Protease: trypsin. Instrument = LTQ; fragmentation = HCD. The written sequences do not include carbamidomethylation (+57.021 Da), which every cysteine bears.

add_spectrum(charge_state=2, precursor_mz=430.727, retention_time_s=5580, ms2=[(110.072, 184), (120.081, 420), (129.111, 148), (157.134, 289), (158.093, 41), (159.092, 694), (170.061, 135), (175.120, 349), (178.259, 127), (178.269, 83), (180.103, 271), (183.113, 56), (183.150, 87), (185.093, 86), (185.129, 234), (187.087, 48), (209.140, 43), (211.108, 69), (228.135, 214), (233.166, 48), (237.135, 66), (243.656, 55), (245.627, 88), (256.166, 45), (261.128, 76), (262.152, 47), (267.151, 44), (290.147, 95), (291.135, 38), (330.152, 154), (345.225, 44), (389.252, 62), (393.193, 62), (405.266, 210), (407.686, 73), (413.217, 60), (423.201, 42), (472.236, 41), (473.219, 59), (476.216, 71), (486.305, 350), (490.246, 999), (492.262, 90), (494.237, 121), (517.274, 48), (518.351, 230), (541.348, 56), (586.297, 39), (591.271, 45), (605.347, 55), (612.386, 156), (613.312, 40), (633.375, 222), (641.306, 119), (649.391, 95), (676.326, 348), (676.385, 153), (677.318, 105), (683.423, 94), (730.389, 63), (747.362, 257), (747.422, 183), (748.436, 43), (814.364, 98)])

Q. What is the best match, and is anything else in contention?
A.
1) IAWPMSR: very high

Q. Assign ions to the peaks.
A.
- 175.120: y1
- 262.152: y2
- 393.193: y3
- 490.246: y4
- 245.627: y4^2
- 676.326: y5
- 747.362: y6
- 185.129: b2
- 158.093: y1-17
- 472.236: y4-18
- 473.219: y4-17
- 330.152: y5-17^2
- 157.134: a2
- 159.092: imm W

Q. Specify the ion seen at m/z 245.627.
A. That peak, m/z 245.627, is y4^2: the last 4 residues (PMSR), charge 2+.